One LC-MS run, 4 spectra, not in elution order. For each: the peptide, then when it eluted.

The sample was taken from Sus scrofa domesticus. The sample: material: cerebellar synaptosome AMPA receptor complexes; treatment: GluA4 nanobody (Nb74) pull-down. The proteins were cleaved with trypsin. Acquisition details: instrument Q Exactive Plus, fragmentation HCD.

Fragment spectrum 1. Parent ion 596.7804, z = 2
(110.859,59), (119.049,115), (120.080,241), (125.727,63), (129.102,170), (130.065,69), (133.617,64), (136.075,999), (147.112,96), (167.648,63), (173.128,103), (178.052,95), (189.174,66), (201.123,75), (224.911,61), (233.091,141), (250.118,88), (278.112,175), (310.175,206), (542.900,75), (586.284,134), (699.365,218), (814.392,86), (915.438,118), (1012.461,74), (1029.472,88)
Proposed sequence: YNTDLFEYK (very strong, 99%)
Fragment assignments:
(110.859,59) n/a, (119.049,115) n/a, (120.080,241) imm. F, (125.727,63) n/a, (129.102,170) y1-H2O+, (130.065,69) n/a, (133.617,64) n/a, (136.075,999) imm. Y, (147.112,96) y1+, (167.648,63) n/a, (173.128,103) n/a, (178.052,95) n/a, (189.174,66) n/a, (201.123,75) n/a, (224.911,61) n/a, (233.091,141) n/a, (250.118,88) a2+, (278.112,175) b2+, (310.175,206) y2+, (542.900,75) n/a, (586.284,134) y4+, (699.365,218) y5+, (814.392,86) y6+, (915.438,118) y7+, (1012.461,74) y8-NH3+, (1029.472,88) y8+
Retention time: 62.2 min

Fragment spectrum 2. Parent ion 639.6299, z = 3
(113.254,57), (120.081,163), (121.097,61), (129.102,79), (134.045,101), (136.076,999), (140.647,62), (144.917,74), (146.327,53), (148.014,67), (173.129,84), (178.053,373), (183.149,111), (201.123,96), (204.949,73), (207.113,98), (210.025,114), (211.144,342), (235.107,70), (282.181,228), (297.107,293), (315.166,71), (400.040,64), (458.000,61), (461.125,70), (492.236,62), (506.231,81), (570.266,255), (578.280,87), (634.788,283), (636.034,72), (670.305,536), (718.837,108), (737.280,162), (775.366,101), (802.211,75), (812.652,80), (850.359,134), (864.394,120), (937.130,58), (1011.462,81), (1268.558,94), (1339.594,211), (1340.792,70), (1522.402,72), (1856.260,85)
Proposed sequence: RHPEETGGFQEAPLAYD (strong, 95%)
Fragment assignments:
(113.254,57) n/a, (120.081,163) imm. F, (121.097,61) n/a, (129.102,79) n/a, (134.045,101) y1+, (136.076,999) imm. Y, (140.647,62) n/a, (144.917,74) n/a, (146.327,53) n/a, (148.014,67) n/a, (173.129,84) n/a, (178.053,373) n/a, (183.149,111) int(PL-CO), (201.123,96) n/a, (204.949,73) n/a, (207.113,98) int(AY-CO), (210.025,114) n/a, (211.144,342) int(PL), (235.107,70) int(AY), (282.181,228) int(APL), (297.107,293) y2+, (315.166,71) n/a, (400.040,64) n/a, (458.000,61) n/a, (461.125,70) n/a, (492.236,62) n/a, (506.231,81) b9++, (570.266,255) b10++, (578.280,87) y5+, (634.788,283) b11++, (636.034,72) n/a, (670.305,536) b12++, (718.837,108) b13++, (737.280,162) n/a, (775.366,101) b14++, (802.211,75) n/a, (812.652,80) n/a, (850.359,134) n/a, (864.394,120) b8+, (937.130,58) n/a, (1011.462,81) b9+, (1268.558,94) b11+, (1339.594,211) b12+, (1340.792,70) n/a, (1522.402,72) n/a, (1856.260,85) n/a
Retention time: 53.1 min

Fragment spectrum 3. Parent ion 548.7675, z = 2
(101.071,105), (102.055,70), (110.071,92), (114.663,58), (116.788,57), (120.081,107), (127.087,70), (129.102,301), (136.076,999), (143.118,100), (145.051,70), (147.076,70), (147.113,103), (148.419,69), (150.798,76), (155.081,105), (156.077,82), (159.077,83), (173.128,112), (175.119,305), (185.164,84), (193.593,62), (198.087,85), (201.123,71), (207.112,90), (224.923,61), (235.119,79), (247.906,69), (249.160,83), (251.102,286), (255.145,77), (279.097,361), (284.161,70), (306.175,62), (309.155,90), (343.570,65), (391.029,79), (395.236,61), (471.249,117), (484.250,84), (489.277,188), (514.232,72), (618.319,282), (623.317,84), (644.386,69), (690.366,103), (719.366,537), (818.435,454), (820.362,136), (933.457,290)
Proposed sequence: YDVTENSLR (very strong, 99%)
Fragment assignments:
(101.071,105) n/a, (102.055,70) imm. E, (110.071,92) n/a, (114.663,58) n/a, (116.788,57) n/a, (120.081,107) n/a, (127.087,70) n/a, (129.102,301) n/a, (136.076,999) imm. Y, (143.118,100) n/a, (145.051,70) n/a, (147.076,70) n/a, (147.113,103) n/a, (148.419,69) n/a, (150.798,76) n/a, (155.081,105) n/a, (156.077,82) n/a, (159.077,83) n/a, (173.128,112) int(VT-CO), (175.119,305) y1+, (185.164,84) n/a, (193.593,62) n/a, (198.087,85) n/a, (201.123,71) int(VT), (207.112,90) n/a, (224.923,61) n/a, (235.119,79) n/a, (247.906,69) n/a, (249.160,83) n/a, (251.102,286) a2+, (255.145,77) n/a, (279.097,361) b2+, (284.161,70) n/a, (306.175,62) n/a, (309.155,90) n/a, (343.570,65) n/a, (391.029,79) n/a, (395.236,61) n/a, (471.249,117) n/a, (484.250,84) n/a, (489.277,188) y4+, (514.232,72) n/a, (618.319,282) y5+, (623.317,84) n/a, (644.386,69) n/a, (690.366,103) n/a, (719.366,537) y6+, (818.435,454) y7+, (820.362,136) n/a, (933.457,290) y8+
Retention time: 33.6 min

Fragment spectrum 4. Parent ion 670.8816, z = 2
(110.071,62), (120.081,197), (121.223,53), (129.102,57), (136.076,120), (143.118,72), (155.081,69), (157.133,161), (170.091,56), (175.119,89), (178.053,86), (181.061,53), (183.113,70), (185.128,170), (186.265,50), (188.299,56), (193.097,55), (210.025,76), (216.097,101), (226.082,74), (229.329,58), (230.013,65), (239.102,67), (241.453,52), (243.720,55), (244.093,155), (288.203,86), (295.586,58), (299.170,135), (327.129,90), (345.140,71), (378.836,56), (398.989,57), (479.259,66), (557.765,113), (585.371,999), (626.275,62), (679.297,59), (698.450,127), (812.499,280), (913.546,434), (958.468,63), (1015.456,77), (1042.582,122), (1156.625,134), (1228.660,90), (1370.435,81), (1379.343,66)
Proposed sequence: LANETNIPTVLR (very strong, 99%)
Fragment assignments:
(110.071,62) n/a, (120.081,197) n/a, (121.223,53) n/a, (129.102,57) n/a, (136.076,120) n/a, (143.118,72) n/a, (155.081,69) n/a, (157.133,161) a2+, (170.091,56) n/a, (175.119,89) y1+, (178.053,86) n/a, (181.061,53) n/a, (183.113,70) n/a, (185.128,170) b2+, (186.265,50) n/a, (188.299,56) n/a, (193.097,55) n/a, (210.025,76) n/a, (216.097,101) int(TN), (226.082,74) int(NE-H2O), (229.329,58) n/a, (230.013,65) n/a, (239.102,67) n/a, (241.453,52) n/a, (243.720,55) n/a, (244.093,155) int(NE), (288.203,86) y2+, (295.586,58) n/a, (299.170,135) b3+, (327.129,90) int(NET-H2O), (345.140,71) int(NET), (378.836,56) n/a, (398.989,57) n/a, (479.259,66) n/a, (557.765,113) n/a, (585.371,999) y5+, (626.275,62) b6-NH3+, (679.297,59) n/a, (698.450,127) y6+, (812.499,280) y7+, (913.546,434) y8+, (958.468,63) n/a, (1015.456,77) n/a, (1042.582,122) y9+, (1156.625,134) y10+, (1228.660,90) n/a, (1370.435,81) n/a, (1379.343,66) n/a
Retention time: 60.2 min